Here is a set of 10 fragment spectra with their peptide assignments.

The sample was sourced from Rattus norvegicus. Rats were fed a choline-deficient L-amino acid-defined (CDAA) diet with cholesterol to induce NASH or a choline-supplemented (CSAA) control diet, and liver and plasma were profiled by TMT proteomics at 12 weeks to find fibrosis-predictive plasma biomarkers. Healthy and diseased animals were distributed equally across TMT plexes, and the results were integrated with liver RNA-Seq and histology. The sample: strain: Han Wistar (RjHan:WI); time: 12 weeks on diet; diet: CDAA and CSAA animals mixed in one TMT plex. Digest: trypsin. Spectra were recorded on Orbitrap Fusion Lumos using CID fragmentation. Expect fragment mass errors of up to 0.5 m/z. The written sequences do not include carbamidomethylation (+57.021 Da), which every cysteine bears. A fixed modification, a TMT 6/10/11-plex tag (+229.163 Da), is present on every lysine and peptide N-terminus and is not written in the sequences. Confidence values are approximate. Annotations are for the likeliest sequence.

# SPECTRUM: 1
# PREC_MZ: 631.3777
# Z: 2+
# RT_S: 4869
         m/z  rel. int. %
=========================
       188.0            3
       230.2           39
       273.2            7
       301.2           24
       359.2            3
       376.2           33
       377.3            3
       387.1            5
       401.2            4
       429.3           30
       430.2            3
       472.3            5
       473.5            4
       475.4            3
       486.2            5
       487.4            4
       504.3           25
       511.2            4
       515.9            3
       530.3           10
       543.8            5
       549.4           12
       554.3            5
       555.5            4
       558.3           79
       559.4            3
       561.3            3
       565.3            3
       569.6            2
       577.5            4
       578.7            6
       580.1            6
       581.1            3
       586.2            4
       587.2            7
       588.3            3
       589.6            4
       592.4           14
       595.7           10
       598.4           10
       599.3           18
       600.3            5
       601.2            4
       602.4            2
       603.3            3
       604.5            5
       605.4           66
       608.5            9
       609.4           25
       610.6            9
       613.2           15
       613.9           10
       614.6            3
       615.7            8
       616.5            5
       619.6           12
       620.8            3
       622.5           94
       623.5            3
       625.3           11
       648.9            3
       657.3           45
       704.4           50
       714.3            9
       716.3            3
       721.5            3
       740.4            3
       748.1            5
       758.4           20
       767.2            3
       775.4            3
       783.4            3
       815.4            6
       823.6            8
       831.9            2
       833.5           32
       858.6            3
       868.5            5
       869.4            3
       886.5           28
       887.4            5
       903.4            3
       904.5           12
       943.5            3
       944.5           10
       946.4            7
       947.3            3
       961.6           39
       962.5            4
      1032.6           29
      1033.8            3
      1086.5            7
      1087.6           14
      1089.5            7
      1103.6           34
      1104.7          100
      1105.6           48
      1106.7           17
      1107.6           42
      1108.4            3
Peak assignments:
y_1 +K: 376.2
y_2 +Q: 504.3
y_3 +T: 605.4
y_4 +V: 704.4
y_5 +E: 833.5
y_6 +Q: 961.6
b_1 +A: 301.2
b_2 +Q: 429.3
b_3 +E: 558.3
b_4 +V: 657.3
b_5 +T: 758.4
b_6 +Q: 886.5
y_5-H2O: 815.4
y_6-H2O: 943.5
y_6-NH3: 944.5
b_5-H2O: 740.4
b_6-H2O: 868.5
a_1: 273.2
a_2: 401.2
a_3: 530.3
parent-H2O++: 622.5
y_1 13C: 377.3
b_2 13C: 430.2
b_3 13C: 559.4
b_6 13C: 887.4
y_6 13C: 962.5
Proposed sequence: AQEVTQK
Probability correct: 99%
Calculated monoisotopic mass: 1260.7443 Da
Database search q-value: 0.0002
Protein match: Thyroid hormone-inducible hepatic protein (Thrsp, P04143)

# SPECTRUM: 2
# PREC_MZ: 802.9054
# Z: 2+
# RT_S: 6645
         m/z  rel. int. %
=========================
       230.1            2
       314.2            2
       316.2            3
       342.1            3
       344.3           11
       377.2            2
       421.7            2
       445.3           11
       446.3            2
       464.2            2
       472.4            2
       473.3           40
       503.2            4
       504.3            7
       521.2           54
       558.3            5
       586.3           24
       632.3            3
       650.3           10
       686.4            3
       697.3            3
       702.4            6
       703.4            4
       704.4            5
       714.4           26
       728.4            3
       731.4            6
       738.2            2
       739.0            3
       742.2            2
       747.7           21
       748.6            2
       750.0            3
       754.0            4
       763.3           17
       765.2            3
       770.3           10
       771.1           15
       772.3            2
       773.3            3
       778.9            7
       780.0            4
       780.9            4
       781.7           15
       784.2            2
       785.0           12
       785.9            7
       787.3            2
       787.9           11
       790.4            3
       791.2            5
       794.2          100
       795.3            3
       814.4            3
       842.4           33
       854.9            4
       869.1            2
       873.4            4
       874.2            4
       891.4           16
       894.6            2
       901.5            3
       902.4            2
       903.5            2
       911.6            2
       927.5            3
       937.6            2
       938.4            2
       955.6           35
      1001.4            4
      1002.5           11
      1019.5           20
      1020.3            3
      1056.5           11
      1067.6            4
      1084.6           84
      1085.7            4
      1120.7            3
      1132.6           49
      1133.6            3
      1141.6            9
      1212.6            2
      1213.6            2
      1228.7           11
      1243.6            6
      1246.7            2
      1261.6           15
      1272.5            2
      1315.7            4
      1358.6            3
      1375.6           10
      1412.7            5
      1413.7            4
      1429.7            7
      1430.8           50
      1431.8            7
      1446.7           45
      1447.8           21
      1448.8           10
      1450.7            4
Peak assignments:
y_3 +SDR: 377.2
y_4 +S: 464.2
y_5 +G: 521.2
y_6 +E: 650.3
y_7 +L: 763.3
y_8 +Q: 891.4
y_9 +Q: 1019.5
y_10 +L: 1132.6
y_11 +E: 1261.6
b_1 +N: 344.3
b_2 +E: 473.3
b_3 +L: 586.3
b_4 +Q: 714.4
b_5 +Q: 842.4
b_6 +L: 955.6
b_7 +E: 1084.6
b_8 +G: 1141.6
b_9 +S: 1228.7
b_10 +S: 1315.7
b_11 +D: 1430.8
y_5-H2O: 503.2
y_5-NH3: 504.3
y_6-H2O: 632.3
y_8-H2O: 873.4
y_9-H2O: 1001.4
y_9-NH3: 1002.5
y_11-H2O: 1243.6
b_6-H2O: 937.6
b_7-NH3: 1067.6
b_11-H2O: 1412.7
a_1: 316.2
a_2: 445.3
a_3: 558.3
a_4: 686.4
a_5: 814.4
a_6: 927.5
parent-H2O++: 794.2
y_9 13C: 1020.3
b_7 13C: 1085.7
y_10 13C: 1133.6
b_11 13C: 1431.8
Proposed sequence: NELQQLEGSSDR
Probability correct: 99%
Calculated monoisotopic mass: 1603.8005 Da
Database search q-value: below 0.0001
Protein match: DNA repair protein RAD50 (Rad50, Q9JIL8)

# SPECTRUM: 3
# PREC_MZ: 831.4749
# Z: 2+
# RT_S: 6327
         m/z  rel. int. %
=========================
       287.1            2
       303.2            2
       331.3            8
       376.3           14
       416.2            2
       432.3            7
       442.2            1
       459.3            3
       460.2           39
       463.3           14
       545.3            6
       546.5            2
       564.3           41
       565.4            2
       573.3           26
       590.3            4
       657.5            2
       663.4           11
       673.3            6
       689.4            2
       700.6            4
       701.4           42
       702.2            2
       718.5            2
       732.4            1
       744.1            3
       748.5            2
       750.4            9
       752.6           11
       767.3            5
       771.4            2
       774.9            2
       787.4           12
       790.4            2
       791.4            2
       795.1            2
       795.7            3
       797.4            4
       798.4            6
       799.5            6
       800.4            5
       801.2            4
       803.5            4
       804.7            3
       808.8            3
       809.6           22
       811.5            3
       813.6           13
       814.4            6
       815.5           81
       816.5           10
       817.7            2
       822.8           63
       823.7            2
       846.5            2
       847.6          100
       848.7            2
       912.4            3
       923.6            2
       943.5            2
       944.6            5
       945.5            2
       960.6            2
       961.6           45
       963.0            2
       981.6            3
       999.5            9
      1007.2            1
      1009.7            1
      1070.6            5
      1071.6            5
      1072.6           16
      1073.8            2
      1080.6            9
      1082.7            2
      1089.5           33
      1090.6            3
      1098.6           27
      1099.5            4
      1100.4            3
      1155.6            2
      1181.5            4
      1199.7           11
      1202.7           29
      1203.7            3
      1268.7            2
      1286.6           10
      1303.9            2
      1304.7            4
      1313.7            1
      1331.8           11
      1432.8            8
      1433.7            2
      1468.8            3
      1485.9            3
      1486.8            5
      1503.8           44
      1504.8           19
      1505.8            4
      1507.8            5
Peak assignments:
y_1 +K: 376.3
y_2 +S: 463.3
y_3 +T: 564.3
y_4 +V: 663.4
y_5 +S: 750.4
y_6 +P: 847.6
y_7 +N: 961.6
y_8 +Q: 1089.5
y_9 +I: 1202.7
y_10 +E: 1331.8
b_1 +T: 331.3
b_2 +E: 460.2
b_3 +I: 573.3
b_4 +Q: 701.4
b_5 +N: 815.5
b_6 +P: 912.4
b_7 +S: 999.5
b_8 +V: 1098.6
b_9 +T: 1199.7
b_10 +S: 1286.6
y_7-NH3: 944.6
y_8-NH3: 1072.6
b_5-H2O: 797.4
b_5-NH3: 798.4
b_7-H2O: 981.6
b_8-H2O: 1080.6
b_10-H2O: 1268.7
a_1: 303.2
a_2: 432.3
a_4: 673.3
a_5: 787.4
a_8: 1070.6
parent-H2O++: 822.8
y_3 13C: 565.4
b_4 13C: 702.2
b_5 13C: 816.5
y_6 13C: 848.7
y_7-NH3 13C: 945.5
y_8-NH3 13C: 1073.8
y_8 13C: 1090.6
b_8 13C: 1099.5
y_9 13C: 1203.7
Proposed sequence: TEIQNPSVTSK
Probability correct: 99%
Calculated monoisotopic mass: 1660.9401 Da
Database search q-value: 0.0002
Protein match: Bifunctional epoxide hydrolase 2 (Ephx2, P80299)

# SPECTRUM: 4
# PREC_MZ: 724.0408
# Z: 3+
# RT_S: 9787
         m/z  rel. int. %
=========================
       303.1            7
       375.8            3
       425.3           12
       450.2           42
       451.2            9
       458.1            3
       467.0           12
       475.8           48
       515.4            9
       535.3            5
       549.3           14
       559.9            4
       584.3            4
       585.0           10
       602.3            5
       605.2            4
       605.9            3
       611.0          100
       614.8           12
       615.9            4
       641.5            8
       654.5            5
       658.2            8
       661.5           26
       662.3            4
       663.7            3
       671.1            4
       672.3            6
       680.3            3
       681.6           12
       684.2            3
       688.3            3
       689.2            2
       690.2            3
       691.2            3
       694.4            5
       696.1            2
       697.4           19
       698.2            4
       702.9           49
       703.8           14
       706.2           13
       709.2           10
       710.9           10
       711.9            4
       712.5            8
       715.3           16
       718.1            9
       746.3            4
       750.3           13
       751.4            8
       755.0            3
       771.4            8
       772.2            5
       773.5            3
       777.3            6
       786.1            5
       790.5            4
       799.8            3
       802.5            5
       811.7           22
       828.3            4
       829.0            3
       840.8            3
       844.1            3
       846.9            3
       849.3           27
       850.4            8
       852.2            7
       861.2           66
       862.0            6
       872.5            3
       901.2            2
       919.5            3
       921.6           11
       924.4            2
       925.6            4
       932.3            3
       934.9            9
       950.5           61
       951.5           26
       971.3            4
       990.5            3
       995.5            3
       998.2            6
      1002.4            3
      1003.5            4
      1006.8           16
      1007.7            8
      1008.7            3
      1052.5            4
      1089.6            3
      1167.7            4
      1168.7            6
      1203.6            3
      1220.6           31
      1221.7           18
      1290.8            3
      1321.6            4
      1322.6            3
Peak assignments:
y_2 +QR: 303.1
y_3 +F: 450.2
y_4 +V: 549.3
y_6 +DL: 777.3
y_7 +M[+15.9949]: 924.4
y_8 +Q: 1052.5
y_10 +PA: 1220.6
y_10++: 611.0
y_11 +T: 1321.6
y_11++: 661.5
y_12++ +V: 710.9
b_3 +ASF: 535.3
b_5 +SQ: 750.3
b_6 +V: 849.3
b_6++: 425.3
b_7 +T: 950.5
b_7++: 475.8
b_11++: 697.4
b_13++ +DL: 811.7
b_14++ +V: 861.2
b_8-H2O++: 515.4
b_10-H2O++: 614.8
parent-H2O+++: 718.1
y_3 13C: 451.2
b_5 13C: 751.4
b_6 13C: 850.4
b_7 13C: 951.5
y_10 13C: 1221.7
y_11 13C: 1322.6
Proposed sequence: ASFSQVTPAQM[+15.9949]DLVFQR
Probability correct: 99%
Calculated monoisotopic mass: 2169.1091 Da
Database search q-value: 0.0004
Protein match: Kynurenine/alpha-aminoadipate aminotransferase, mitochondrial (Aadat, Q64602)

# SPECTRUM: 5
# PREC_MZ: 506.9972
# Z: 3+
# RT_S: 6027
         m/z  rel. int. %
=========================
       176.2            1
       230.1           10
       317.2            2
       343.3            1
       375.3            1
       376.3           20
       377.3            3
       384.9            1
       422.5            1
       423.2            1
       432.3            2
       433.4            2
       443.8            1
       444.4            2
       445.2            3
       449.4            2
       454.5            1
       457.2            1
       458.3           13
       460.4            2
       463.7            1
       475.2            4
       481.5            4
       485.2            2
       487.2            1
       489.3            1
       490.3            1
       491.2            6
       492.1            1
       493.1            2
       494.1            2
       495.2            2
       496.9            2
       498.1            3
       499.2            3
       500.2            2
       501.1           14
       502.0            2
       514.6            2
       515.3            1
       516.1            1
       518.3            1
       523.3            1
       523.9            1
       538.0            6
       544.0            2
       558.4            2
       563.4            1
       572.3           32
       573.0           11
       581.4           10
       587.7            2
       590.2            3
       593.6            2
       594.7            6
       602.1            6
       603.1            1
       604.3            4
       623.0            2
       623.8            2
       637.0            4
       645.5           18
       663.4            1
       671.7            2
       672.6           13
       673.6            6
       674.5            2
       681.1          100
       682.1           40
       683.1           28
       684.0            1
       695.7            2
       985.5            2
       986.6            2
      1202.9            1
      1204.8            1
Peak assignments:
y_1 +K: 376.3
y_2 +D: 491.2
y_3 +I: 604.3
y_4++ +K: 481.5
y_5++ +L: 538.0
y_6++ +Q: 602.1
b_2 +SQ: 445.2
b_4++ +LK: 458.3
b_6++ +ID: 572.3
parent-H2O+++: 501.1
y_1 13C: 377.3
y_2 13C: 492.1
Proposed sequence: SQLKIDK
Probability correct: 99%
Calculated monoisotopic mass: 1517.9750 Da
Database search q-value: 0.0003
Protein match: Cytochrome b-c1 complex subunit 2, mitochondrial (Uqcrc2, P32551)

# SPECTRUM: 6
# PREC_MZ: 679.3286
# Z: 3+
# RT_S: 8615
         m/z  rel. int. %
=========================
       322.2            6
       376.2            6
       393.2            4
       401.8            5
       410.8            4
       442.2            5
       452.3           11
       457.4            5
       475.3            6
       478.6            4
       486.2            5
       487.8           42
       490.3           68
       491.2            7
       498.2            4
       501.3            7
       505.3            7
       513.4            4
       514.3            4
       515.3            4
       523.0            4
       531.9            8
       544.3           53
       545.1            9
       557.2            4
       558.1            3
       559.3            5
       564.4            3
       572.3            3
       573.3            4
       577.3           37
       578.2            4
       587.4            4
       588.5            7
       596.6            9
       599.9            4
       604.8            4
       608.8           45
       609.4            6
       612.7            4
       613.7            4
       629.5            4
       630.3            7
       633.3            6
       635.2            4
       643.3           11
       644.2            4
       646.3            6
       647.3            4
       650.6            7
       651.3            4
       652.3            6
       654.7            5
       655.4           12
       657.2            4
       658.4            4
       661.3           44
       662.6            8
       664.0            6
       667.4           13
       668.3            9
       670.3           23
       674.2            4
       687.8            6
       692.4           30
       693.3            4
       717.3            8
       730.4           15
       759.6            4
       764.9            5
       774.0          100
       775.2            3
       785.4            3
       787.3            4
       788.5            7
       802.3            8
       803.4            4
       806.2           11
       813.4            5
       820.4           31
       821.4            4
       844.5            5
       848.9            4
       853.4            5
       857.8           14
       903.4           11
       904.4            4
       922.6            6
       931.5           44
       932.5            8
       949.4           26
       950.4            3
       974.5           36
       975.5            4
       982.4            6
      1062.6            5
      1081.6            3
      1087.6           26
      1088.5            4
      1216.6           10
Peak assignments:
y_2 +FR: 322.2
y_3 +A: 393.2
y_4 +P: 490.3
y_5 +S: 577.3
y_6 +D: 692.4
y_7 +Q: 820.4
y_8 +E: 949.4
y_9 +L: 1062.6
b_3 +GDV: 501.3
b_5 +SE: 717.3
b_6 +A: 788.5
b_7 +D: 903.4
b_7++: 452.3
b_8 +A: 974.5
b_8++: 487.8
b_9 +L: 1087.6
b_9++: 544.3
b_10 +E: 1216.6
b_10++: 608.8
b_12++ +QD: 730.4
b_13++ +S: 774.0
b_15++ +PA: 857.8
b_16++ +F: 931.5
y_3-NH3: 376.2
y_7-H2O: 802.3
y_4 13C: 491.2
y_5 13C: 578.2
y_6 13C: 693.3
y_7 13C: 821.4
b_7 13C: 904.4
y_8 13C: 950.4
b_8 13C: 975.5
b_9 13C: 1088.5
Proposed sequence: GDVSEADALEQDSPAFR
Probability correct: 99%
Calculated monoisotopic mass: 2034.9697 Da
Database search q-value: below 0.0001

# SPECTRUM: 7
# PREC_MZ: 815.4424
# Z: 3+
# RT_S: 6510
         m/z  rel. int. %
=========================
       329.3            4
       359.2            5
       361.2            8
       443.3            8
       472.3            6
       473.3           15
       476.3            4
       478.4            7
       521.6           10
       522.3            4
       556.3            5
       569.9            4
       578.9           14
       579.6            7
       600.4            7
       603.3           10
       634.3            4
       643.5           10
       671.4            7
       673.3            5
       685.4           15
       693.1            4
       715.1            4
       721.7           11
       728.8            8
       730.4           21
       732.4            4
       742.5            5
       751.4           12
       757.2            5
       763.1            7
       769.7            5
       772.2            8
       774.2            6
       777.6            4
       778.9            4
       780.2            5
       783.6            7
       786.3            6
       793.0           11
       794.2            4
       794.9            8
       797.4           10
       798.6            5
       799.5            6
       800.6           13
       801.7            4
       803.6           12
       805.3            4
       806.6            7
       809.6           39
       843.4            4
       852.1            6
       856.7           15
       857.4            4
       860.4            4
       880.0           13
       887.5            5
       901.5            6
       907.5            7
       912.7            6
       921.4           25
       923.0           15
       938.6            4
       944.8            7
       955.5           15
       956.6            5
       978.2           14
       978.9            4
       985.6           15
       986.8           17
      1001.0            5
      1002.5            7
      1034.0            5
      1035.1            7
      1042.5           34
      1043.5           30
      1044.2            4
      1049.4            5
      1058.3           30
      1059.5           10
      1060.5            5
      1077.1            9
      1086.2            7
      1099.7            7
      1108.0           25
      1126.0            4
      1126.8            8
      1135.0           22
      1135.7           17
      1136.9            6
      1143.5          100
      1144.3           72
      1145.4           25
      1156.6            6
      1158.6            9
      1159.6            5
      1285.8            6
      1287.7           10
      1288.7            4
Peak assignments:
y_3 +SVR: 361.2
y_5 +LE: 603.3
y_6 +E: 732.4
y_7 +Q: 860.4
y_9++ +KQ: 673.3
y_10++ +N: 730.4
y_11++ +E: 794.9
y_12++ +N: 852.1
y_13++ +A: 887.5
y_14++ +A: 923.0
b_1 +E: 359.2
b_3 +LQ: 600.4
b_4 +A: 671.4
b_5 +A: 742.5
b_7 +NE: 985.6
b_8 +N: 1099.7
b_9++ +K: 728.8
b_10++ +Q: 793.0
b_12++ +QE: 921.4
b_14++ +LE: 1042.5
b_15++ +S: 1086.2
b_16++ +V: 1135.7
y_4-NH3: 473.3
b_15-H2O++: 1077.1
b_16-H2O++: 1126.8
b_13++ or y_15-H2O++: 978.2
parent-H2O+++: 809.6
Proposed sequence: ELQAANENKQQELESVR
Probability correct: 99%
Calculated monoisotopic mass: 2443.3073 Da
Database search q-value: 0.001
Protein match: Switching B-cell complex subunit SWAP70 (Swap70, D3ZRE7)

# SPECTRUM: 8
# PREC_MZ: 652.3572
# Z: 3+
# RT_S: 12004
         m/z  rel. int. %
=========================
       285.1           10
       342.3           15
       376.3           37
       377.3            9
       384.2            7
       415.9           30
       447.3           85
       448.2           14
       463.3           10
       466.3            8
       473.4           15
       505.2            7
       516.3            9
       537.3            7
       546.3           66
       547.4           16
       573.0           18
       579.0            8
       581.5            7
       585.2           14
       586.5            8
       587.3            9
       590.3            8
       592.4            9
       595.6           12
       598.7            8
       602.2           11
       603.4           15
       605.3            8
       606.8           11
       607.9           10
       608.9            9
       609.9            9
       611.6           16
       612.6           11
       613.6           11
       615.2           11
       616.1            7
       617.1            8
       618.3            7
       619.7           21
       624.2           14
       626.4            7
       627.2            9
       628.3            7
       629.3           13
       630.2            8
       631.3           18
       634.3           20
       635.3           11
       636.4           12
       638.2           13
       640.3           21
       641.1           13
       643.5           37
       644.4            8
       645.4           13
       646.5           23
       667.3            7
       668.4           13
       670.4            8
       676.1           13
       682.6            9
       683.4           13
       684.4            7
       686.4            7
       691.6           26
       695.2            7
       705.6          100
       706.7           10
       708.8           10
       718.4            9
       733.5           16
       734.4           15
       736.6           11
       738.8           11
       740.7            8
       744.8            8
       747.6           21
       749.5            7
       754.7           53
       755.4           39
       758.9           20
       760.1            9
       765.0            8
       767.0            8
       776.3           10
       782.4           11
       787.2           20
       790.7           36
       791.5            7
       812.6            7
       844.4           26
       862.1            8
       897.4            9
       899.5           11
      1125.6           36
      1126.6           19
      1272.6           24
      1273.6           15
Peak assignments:
y_1 +K: 376.3
y_2 +A: 447.3
y_3 +V: 546.3
y_4 +H: 683.4
y_5++ +F: 415.9
y_6++ +D: 473.4
y_8++ +YL: 611.6
y_9++ +E: 676.1
y_10++ +D: 733.5
b_3 +FLD: 605.3
b_5 +EY: 897.4
b_7 +LD: 1125.6
b_8 +F: 1272.6
b_9++ +H: 705.6
b_10++ +V: 754.7
b_11++ +A: 790.7
y_5-H2O: 812.6
b_3-H2O: 587.3
parent-H2O+++: 646.5
y_2 13C: 448.2
y_3 13C: 547.4
y_4 13C: 684.4
b_7 13C: 1126.6
b_8 13C: 1273.6
Proposed sequence: FLDEYLDFHVAK
Probability correct: 99%
Calculated monoisotopic mass: 1954.0606 Da
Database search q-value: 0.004

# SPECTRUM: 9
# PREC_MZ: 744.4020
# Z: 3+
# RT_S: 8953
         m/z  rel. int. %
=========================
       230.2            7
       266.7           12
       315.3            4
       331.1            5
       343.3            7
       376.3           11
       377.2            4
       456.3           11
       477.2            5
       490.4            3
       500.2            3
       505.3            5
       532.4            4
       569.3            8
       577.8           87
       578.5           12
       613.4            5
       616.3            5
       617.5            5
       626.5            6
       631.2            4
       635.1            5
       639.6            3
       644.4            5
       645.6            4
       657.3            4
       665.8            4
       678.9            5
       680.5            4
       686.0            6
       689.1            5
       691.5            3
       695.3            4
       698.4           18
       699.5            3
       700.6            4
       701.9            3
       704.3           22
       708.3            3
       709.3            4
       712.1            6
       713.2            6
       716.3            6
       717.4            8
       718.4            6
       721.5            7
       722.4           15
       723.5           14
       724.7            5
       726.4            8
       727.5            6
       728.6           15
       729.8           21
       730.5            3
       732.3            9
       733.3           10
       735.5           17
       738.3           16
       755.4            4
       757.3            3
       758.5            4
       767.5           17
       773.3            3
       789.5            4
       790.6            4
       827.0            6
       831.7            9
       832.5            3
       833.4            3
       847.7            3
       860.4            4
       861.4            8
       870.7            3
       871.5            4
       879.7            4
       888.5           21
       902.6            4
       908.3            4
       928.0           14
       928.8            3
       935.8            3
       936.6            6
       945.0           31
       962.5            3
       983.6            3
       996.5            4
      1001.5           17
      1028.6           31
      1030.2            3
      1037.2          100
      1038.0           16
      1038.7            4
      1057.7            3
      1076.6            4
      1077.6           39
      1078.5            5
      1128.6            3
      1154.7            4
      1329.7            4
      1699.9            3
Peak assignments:
y_2 +KR: 532.4
y_2++: 266.7
y_7: 1154.7
y_7++: 577.8
y_9++ +TD: 686.0
y_10++ +Y: 767.5
y_11++ +E: 831.7
y_12++ +L: 888.5
y_13++ +L: 945.0
b_1 +L: 343.3
b_2 +L: 456.3
b_4 +LE: 698.4
b_5 +Y: 861.4
b_6 +T: 962.5
b_7 +D: 1077.6
b_10++ +SNY: 721.5
b_12 +EE: 1699.9
b_13++ +K: 1028.6
y_3-NH3: 644.4
b_4-H2O: 680.5
a_1: 315.3
parent-H2O+++: 738.3
b_4 13C: 699.5
b_7 13C: 1078.5
Proposed sequence: LLLEYTDSNYEEKR
Probability correct: 99%
Calculated monoisotopic mass: 2230.1887 Da
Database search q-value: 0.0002
Protein match: Glutathione S-transferase (Gstm3, A6HUW7)

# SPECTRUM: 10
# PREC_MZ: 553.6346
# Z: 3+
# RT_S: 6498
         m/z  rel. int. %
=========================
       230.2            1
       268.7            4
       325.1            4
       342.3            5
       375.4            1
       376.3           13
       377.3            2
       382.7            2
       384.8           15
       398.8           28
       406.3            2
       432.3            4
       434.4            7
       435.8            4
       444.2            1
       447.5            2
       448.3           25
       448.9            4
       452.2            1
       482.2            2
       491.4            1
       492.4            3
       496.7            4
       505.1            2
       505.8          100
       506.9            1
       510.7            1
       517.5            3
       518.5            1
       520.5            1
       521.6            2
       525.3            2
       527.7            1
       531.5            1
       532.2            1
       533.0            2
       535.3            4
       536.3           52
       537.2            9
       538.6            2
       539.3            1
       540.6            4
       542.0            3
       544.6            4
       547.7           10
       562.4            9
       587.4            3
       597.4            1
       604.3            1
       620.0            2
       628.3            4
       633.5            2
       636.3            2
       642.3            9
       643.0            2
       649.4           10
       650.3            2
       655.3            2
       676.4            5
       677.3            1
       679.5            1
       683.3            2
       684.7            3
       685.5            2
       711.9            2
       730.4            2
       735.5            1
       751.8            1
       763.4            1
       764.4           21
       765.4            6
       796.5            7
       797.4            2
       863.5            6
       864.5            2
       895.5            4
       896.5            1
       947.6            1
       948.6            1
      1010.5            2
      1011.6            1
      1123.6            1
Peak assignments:
y_1 +K: 376.3
y_2 +C: 536.3
y_2++: 268.7
y_3 +I: 649.4
y_4 +D: 764.4
y_5 +V: 863.5
y_5++: 432.3
y_7++ +GI: 517.5
b_5++: 342.3
b_6 +I: 796.5
b_6++: 398.8
b_7 +V: 895.5
b_7++: 448.3
b_8 +D: 1010.5
b_8++: 505.8
b_9++ +I: 562.4
b_10++ +C: 642.3
b_8-H2O++: 496.7
parent-H2O+++: 547.7
y_1 13C: 377.3
y_2 13C: 537.2
y_3 13C: 650.3
y_4 13C: 765.4
b_6 13C: 797.4
y_5 13C: 864.5
b_7 13C: 896.5
b_8 13C: 1011.6
Proposed sequence: DHSGGIVDICK
Probability correct: 99%
Calculated monoisotopic mass: 1657.8863 Da
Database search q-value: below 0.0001
Protein match: Endoribonuclease LACTB2 (Lactb2, Q561R9)